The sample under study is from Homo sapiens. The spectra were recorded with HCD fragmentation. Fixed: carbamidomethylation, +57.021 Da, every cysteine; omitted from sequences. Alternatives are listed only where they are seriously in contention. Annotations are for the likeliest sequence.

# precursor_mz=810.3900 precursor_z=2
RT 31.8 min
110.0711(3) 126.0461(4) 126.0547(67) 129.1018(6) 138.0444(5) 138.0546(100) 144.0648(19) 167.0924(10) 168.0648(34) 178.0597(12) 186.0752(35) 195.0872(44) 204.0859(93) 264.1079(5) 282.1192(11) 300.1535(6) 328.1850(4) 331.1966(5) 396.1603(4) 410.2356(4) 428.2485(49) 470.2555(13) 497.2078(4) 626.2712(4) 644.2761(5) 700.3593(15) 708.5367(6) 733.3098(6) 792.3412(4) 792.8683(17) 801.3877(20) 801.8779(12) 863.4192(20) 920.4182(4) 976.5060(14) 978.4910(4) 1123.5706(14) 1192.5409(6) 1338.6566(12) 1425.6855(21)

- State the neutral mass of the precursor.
  The m/z less the proton mass (1.00728), all multiplied by 2, is 1618.765 Da.

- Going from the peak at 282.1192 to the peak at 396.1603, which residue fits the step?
  Gap: 114.0411 | Match: asparagine (N) | Residue mass: 114.0429

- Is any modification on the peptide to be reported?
  No, there is none to report.

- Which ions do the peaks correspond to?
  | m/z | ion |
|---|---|
| 331.1966 | y3 +PSK |
| 428.2485 | y4 +P |
| 700.3593 | y7 +TGN |
| 863.4192 | y8 +Y |
| 976.5060 | y9 +L |
| 1123.5706 | y10 +F |
| 1338.6566 | y12 +NT |
| 1425.6855 | y13 +S |
| 195.0872 | b2 +GH |
| 282.1192 | b3 +S |
| 396.1603 | b4 +N |
| 497.2078 | b5 +T |
| 644.2761 | b6 +F |
| 920.4182 | b8 +LY |
| 1192.5409 | b11 +TGN |
| 129.1018 | y1-18 |
| 410.2356 | y4-18 |
| 264.1079 | b3-18 |
| 626.2712 | b6-18 |
| 167.0924 | a2 |
| 801.3877 | precursor-18^2 |
| 801.8779 | precursor-17^2 |
| 110.0711 | imm. H |

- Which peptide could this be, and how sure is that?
  GHSNTFLYTGNPPSK [near certain, 99%]

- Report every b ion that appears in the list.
  b2, b3, b4, b5, b6, b8 and b11.

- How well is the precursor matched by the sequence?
  From the calculated m/z, 810.3943, an error of -5.3 ppm follows.